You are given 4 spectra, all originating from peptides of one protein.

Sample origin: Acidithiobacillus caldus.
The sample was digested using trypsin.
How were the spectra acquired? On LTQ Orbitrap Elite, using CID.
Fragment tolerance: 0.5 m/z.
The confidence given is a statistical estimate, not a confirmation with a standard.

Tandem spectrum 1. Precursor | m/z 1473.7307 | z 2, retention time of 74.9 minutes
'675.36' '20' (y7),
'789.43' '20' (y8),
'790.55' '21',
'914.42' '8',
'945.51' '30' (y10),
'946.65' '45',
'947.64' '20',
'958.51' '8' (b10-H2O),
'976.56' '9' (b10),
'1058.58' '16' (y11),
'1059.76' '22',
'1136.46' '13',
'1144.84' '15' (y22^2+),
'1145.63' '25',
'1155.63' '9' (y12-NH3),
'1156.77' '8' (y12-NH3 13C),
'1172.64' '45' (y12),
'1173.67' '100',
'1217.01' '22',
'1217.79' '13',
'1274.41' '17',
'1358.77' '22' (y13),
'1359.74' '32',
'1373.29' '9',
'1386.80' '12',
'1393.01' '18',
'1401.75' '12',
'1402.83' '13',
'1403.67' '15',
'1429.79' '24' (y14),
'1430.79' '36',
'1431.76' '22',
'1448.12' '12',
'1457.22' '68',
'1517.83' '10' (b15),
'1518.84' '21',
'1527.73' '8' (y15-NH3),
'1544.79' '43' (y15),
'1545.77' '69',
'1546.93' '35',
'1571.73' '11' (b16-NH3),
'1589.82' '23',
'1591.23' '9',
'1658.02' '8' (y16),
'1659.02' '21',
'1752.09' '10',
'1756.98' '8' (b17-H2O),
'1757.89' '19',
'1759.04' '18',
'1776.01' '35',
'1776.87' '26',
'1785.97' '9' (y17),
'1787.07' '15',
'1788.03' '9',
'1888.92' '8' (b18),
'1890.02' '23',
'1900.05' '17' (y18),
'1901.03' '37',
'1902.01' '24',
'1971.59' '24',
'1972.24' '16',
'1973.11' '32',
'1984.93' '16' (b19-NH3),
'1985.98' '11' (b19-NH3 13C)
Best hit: ADTNLSGPGYANQIDAWNLGVNGGLMGIK
Assignment confidence: 99%
Could also be: none

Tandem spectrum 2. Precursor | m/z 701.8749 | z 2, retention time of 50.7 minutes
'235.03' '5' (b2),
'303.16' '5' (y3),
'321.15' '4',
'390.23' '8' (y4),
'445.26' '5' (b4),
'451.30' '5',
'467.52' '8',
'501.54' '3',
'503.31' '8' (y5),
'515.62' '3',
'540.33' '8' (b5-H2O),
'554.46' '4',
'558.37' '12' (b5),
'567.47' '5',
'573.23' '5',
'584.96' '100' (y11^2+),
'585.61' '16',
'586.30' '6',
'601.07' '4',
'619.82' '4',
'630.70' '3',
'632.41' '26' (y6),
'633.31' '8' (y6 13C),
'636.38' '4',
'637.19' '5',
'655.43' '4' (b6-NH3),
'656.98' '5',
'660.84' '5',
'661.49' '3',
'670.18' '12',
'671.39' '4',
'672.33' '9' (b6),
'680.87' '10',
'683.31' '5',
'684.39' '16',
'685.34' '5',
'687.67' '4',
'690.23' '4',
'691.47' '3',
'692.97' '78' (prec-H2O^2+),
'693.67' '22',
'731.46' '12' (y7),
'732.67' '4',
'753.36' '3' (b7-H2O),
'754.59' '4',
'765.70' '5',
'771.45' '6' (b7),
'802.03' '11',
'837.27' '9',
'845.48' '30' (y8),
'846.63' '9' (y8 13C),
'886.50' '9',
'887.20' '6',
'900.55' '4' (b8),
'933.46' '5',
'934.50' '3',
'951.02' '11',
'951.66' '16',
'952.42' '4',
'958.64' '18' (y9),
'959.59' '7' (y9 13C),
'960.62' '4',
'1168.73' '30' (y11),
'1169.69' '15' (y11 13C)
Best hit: M[Oxidation]SPLLNVELSGAR
Assignment confidence: 99%
Could also be: none

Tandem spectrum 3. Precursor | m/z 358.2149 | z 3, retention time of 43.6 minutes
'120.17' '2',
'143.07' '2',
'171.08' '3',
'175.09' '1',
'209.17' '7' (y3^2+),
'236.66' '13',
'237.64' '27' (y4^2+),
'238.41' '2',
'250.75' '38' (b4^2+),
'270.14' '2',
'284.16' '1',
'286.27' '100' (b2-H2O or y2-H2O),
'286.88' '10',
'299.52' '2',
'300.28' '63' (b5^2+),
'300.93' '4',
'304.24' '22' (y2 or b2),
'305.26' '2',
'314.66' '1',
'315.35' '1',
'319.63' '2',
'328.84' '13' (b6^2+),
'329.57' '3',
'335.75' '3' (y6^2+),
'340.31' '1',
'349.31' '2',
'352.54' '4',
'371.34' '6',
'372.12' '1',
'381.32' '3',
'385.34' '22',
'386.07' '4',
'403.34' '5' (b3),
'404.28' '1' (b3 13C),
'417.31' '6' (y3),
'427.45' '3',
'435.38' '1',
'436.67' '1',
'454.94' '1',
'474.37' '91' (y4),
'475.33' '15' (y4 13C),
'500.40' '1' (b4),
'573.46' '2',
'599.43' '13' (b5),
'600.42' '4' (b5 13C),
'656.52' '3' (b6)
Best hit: FRVPVGLER
Assignment confidence: 99%
Could also be: none

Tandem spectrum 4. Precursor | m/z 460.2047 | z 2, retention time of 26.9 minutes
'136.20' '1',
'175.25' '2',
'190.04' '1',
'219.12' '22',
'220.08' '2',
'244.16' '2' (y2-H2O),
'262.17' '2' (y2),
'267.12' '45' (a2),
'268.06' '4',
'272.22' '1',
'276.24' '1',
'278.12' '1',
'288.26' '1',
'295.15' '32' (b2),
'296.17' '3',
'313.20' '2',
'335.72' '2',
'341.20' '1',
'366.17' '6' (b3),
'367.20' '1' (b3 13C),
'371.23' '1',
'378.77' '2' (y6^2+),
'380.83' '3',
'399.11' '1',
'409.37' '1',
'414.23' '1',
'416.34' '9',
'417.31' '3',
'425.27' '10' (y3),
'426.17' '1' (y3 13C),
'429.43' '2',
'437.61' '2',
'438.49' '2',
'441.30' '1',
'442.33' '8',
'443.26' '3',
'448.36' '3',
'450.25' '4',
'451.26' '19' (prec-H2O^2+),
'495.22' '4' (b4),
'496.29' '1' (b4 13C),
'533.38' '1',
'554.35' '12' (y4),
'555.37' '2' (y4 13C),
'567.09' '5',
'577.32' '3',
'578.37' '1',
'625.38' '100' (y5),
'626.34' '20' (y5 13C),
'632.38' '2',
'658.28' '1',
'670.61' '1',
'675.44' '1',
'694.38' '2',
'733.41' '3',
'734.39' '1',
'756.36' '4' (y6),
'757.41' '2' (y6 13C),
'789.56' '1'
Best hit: YMAEYSR
Assignment confidence: 99%
Could also be: none

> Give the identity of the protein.
Porin (BAE27_08655, A0A1E7YM41).

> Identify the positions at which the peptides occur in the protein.
FRVPVGLER (127-135), MSPLLNVELSGAR (237-249), ADTNLSGPGYANQIDAWNLGVNGGLMGIK (250-278), YMAEYSR (279-285).

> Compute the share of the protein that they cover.
Of 411 residues, they cover 58 (14%).